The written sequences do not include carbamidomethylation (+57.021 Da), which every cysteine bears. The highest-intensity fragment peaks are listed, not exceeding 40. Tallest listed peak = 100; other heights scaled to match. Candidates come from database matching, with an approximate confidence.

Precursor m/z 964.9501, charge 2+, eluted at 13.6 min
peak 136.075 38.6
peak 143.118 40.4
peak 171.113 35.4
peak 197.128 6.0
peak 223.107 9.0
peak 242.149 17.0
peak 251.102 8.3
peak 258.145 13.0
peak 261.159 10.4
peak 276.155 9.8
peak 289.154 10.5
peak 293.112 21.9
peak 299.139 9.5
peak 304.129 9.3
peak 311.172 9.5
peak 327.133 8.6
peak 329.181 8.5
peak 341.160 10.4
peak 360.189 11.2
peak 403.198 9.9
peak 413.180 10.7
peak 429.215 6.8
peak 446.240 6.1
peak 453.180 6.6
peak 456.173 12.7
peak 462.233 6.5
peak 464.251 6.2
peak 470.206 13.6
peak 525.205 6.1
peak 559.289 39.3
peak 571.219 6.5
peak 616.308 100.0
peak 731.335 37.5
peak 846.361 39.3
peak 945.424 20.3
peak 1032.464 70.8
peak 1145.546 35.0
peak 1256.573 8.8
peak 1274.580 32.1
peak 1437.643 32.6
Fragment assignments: 616.308 = y5+; 1032.464 = y9+; 143.118 = a2+; 559.289 = y4+; 846.361 = y7+; 136.075 = immonium Y; 731.335 = y6+; 171.113 = b2+; 1145.546 = y10+; 1437.643 = y12+; 1274.580 = y11+; 293.112 = internal YE; 945.424 = y8+; 242.149 = b3+; 470.206 = internal GPWE; 258.145 = y2-H2O+; 456.173 = internal YYE; 413.180 = internal PWE; 341.160 = internal GPW; 276.155 = y2+; 311.172 = b4-H2O+; 299.139 = internal YY-CO; 223.107 = internal SY-CO; 1256.573 = y11-H2O+; 327.133 = internal YY; 329.181 = b4+; 251.102 = internal SY; 462.233 = y3+
Interpretation: GLASYYEISVDDGPWEK
Posterior probability: 99%
Modifications: none
Formula: C88H125N19O30
Monoisotopic mass: 1927.8840 Da
Precursor error: +0.9 ppm
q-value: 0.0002
Stretches of unproven order: G1-L2, E16-K17

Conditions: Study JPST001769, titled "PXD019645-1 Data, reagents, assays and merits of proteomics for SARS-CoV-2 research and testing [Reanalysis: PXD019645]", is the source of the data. The digest was prepared with trypsin. Acquisition was done on Orbitrap Fusion Lumos.